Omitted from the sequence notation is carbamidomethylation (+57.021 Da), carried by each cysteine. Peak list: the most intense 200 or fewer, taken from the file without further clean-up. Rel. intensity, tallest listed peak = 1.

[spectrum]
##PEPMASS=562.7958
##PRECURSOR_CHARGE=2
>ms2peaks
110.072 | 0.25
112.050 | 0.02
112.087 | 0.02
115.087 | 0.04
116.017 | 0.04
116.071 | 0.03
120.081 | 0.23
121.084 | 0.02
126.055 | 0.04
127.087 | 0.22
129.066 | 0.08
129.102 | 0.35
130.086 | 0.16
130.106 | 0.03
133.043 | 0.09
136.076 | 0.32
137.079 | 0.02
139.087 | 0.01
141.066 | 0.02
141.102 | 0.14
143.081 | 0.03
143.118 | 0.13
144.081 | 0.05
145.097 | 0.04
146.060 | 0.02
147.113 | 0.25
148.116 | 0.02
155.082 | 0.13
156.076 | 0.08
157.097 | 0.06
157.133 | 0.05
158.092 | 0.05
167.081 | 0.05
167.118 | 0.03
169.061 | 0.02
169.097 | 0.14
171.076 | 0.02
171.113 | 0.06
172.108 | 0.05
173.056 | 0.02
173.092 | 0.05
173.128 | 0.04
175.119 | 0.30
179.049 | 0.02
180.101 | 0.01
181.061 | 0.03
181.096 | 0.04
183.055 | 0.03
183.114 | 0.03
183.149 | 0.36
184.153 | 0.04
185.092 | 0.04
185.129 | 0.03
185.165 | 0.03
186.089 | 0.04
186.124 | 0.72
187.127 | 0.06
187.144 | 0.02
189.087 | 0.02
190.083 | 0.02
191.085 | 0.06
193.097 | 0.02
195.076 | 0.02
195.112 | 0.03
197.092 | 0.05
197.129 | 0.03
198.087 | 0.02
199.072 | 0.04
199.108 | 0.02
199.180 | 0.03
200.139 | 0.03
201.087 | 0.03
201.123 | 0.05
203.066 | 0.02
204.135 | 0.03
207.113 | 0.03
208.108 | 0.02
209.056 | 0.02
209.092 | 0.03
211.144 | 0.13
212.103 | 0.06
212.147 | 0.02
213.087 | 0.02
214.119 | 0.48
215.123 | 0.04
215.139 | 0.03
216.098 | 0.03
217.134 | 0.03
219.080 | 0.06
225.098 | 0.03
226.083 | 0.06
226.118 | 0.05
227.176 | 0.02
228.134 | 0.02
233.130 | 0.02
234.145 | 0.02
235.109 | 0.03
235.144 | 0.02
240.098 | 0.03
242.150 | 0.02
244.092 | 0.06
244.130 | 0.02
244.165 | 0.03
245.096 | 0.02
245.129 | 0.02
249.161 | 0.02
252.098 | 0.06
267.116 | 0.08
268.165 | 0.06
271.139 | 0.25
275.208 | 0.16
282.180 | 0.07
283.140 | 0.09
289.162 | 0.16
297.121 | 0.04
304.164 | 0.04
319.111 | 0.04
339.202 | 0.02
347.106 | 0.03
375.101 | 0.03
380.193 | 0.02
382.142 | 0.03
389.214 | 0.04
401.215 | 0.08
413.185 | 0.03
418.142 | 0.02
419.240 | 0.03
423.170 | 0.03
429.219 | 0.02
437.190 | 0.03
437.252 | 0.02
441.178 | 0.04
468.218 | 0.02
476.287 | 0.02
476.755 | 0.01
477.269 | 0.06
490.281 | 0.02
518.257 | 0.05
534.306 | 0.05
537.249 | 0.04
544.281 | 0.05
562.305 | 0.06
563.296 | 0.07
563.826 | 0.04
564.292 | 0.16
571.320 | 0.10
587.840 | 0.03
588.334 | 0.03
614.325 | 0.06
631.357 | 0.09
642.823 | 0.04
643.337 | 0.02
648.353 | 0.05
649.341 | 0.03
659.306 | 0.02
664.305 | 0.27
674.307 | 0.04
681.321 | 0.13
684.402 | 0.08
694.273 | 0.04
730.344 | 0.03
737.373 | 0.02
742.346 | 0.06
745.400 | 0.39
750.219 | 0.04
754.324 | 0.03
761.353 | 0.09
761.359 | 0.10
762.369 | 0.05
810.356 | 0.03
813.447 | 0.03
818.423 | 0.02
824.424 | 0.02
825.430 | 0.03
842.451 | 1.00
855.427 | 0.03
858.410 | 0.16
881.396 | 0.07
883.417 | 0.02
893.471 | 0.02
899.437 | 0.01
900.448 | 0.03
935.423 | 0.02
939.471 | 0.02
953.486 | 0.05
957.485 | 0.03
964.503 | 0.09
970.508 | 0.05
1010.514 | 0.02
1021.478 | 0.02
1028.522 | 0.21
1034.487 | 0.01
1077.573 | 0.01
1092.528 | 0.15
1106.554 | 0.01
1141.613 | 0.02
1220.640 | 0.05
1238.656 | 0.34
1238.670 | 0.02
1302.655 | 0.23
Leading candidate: GPQPPSAAPFR, probability 0.99
Modifications: none; Calculated monoisotopic mass: 1123.5774 Da; Mass error: -0.4 ppm; Explained intensity: 19%; Neutral mass: 1123.577 Da; Stretches of unproven order: G1-P2, S6-A7, P9-F10
Assignments: 112.087 is immonium R-NH3, 120.081 is immonium F, 121.084 is immonium F iso1, 127.087 is a2, 155.082 is b2, 158.092 is y1-NH3, 175.119 is y1, 283.140 is b3, 380.193 is b4, 419.240 is y3, 476.755 is y9-H2O++, 490.281 is y4, 648.353 is y6, 745.400 is y7, 825.430 is y8-NH3, 842.451 is y8, 953.486 is y9-NH3, 970.508 is y9

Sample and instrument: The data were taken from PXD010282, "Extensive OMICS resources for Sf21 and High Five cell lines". Species in the dataset: Spodoptera frugiperda and Trichoplusia ni. Conditions of this sample: strain: Sf21; material: cells; extract: tryptic peptides, high pH reversed-phase prefractionated; method: MaxQuant Andromeda peak list, HCD FTMS. For digestion, trypsin was used. The software merged each recognised isotope cluster into one peak at charge 1.